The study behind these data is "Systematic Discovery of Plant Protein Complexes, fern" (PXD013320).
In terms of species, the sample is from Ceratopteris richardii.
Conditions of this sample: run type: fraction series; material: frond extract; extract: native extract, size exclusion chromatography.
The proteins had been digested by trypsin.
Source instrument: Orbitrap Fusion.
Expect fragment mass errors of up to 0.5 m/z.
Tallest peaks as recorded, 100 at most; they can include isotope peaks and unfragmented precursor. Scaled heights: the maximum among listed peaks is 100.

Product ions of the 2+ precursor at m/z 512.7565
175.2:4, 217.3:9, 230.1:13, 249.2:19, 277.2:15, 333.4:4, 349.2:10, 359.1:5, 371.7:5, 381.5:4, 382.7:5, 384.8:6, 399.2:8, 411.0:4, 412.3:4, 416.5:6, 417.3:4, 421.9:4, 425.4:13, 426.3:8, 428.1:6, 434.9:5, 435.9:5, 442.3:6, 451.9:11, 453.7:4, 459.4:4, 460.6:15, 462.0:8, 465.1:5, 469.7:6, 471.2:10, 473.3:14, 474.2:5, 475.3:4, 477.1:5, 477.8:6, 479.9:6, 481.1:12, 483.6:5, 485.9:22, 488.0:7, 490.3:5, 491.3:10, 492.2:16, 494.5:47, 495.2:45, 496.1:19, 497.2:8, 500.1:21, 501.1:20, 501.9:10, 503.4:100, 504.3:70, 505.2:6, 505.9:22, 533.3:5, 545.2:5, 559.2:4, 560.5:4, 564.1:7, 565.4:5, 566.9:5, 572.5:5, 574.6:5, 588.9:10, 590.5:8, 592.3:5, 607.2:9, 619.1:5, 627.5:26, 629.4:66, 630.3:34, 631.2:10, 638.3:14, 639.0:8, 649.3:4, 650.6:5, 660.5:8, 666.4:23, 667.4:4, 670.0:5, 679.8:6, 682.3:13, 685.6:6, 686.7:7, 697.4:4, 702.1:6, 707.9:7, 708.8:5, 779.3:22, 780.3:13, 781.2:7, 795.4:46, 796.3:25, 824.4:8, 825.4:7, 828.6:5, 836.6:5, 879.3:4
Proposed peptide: TQEGLFSSR
Confidence: very high, 98%
Other candidates: nothing close
Modifications: none
Chemical formula: C43H69N13O16
Precursor mass error: -0.1 ppm
Peak assignments: 503.4 precursor-H2O^2, 795.4 y7, 796.3 y7 13C, 666.4 y6, 230.1 b2, 349.2 y3, 399.2 b4-NH3, 359.1 b3, 592.3 y5-NH3, 667.4 y6 13C, 175.2 y1